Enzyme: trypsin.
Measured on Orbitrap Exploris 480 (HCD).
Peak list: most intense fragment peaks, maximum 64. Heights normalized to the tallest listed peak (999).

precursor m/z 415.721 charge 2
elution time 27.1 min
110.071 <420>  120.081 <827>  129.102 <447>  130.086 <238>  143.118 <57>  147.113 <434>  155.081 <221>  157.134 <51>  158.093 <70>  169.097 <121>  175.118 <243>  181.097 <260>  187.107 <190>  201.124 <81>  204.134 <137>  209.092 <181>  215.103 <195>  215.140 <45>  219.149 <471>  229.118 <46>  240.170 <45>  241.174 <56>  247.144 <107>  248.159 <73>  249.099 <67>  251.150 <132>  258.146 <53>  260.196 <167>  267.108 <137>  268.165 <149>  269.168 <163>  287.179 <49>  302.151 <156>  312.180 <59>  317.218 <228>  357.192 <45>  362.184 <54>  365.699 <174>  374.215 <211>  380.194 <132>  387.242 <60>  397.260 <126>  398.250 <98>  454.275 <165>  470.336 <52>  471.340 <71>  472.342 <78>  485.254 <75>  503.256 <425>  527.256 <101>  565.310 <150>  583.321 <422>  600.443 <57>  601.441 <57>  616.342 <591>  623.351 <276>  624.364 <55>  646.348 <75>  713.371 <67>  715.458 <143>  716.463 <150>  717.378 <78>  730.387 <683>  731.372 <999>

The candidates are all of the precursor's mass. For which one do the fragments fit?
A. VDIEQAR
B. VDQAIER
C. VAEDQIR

Answer: A, VDIEQAR. Series b and y, matched ions: 6 for A, 4 for B and 2 for C.

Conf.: very strong
Marked peaks:
  175.12 y1
  374.22 y3
  503.26 y4
  616.34 y5
  731.37 y6
  215.10 b2
  158.09 y1-NH3
  357.19 y3-NH3
  187.11 a2
Probable co-eluting peptide: VFEHIGK (2+, m/z 415.23): y1 147.11, y2 204.13, b2 247.14, y3 317.22, y4 454.28, y5 583.32, y6 730.39